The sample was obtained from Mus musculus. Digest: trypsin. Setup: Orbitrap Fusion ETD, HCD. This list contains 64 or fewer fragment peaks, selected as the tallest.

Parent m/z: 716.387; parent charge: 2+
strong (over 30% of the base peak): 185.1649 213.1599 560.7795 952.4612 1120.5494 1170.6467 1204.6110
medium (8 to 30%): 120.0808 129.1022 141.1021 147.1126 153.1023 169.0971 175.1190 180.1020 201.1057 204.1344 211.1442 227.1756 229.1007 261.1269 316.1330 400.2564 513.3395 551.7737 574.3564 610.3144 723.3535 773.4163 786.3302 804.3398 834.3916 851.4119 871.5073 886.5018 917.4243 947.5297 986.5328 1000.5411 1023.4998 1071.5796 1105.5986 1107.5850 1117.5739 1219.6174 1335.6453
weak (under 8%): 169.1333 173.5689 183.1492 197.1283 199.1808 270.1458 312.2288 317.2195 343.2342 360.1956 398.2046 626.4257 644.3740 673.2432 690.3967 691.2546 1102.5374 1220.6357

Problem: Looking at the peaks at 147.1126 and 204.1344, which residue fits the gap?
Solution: The residue mass of glycine (G) is 57.0215, which matches the gap of 57.0218.

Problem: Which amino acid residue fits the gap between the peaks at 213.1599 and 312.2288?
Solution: The spacing comes out at 99.0689. That corresponds to valine (V), residue mass 99.0684.

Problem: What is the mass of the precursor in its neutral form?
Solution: 1430.759 Da. Working: subtract the proton mass 1.00728 from the m/z, then multiply by 2.

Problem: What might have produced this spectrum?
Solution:
1. LVVPATQC[Methylthio]GSLIGK (almost certain, 99%)

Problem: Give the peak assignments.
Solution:
m/z 147.1126: y1
m/z 204.1344: y2
m/z 317.2195: y3
m/z 574.3564: y6
m/z 723.3535: y7
m/z 851.4119: y8
m/z 952.4612: y9
m/z 1023.4998: y10
m/z 1120.5494: y11
m/z 560.7795: y11(2+)
m/z 1219.6174: y12
m/z 610.3144: y12(2+)
m/z 213.1599: b2
m/z 312.2288: b3
m/z 129.1022: y1-18
m/z 834.3916: y8-17
m/z 1102.5374: y11-18
m/z 551.7737: y11-18(2+)
m/z 185.1649: a2
m/z 141.1021: int. PA-28
m/z 169.0971: int. PA
m/z 169.1333: int. VP-28
m/z 197.1283: int. VP
m/z 199.1808: int. LI-28
m/z 227.1756: int. LI
m/z 270.1458: int. PAT
m/z 398.2046: int. PATQ

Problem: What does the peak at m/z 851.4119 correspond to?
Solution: The peak at m/z 851.4119 is y8: the last 8 residues (QCGSLIGK), charge 1+.

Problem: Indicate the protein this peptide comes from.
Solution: Poly(rC)-binding protein 1 (Pcbp1, P60335), residues 102 to 115.

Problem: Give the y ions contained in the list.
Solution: y1, y2, y3, y6, y7, y8, y9, y10, y11 and y12.